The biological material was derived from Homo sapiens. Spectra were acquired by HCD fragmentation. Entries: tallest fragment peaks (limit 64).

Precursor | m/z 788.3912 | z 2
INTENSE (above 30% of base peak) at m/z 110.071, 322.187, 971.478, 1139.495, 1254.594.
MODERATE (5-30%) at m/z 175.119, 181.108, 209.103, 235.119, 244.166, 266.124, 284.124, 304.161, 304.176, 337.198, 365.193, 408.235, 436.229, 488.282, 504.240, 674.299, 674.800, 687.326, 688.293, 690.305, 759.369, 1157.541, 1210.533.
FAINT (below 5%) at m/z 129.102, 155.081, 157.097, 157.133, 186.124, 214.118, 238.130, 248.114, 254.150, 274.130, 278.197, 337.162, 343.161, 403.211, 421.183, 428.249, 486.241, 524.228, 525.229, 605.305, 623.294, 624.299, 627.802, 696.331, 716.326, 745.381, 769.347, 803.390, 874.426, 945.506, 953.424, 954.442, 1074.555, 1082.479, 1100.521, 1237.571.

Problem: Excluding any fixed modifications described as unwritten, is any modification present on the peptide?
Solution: None to report.

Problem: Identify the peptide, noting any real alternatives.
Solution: ALHPGEPALGEAEER (confidence 99%)

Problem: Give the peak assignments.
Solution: 110.071 immonium H | 155.081 internal-PG | 157.133 a2 | 175.119 y1 | 235.119 internal-HP | 284.124 internal-PGE | 304.161 y2 | 304.176 b3-H2O | 322.187 b3 | 421.183 internal-HPGE | 486.241 y9^2 | 504.240 y4 | 605.305 b6 | 627.802 y12^2 | 687.326 y13-H2O^2 | 690.305 y6 | 696.331 y13^2 | 803.390 y7 | 874.426 y8 | 971.478 y9 | 1100.521 y10 | 1157.541 y11 | 1237.571 y12-NH3 | 1254.594 y12

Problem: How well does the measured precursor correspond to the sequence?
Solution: The deviation from the calculated m/z of 788.3917 is -0.7 ppm.

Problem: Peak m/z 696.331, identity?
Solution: The peak at m/z 696.331 comes from y13^2, that is, the last 13 residues (HPGEPALGEAEER), charge 2+.

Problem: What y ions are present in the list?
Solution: y1, y2, y4, y6, y7, y8, y9, y10, y11, y12 and y13.

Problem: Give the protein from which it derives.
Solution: Microtubule-associated protein 1A (MAP1A, P78559), residues 969 to 983.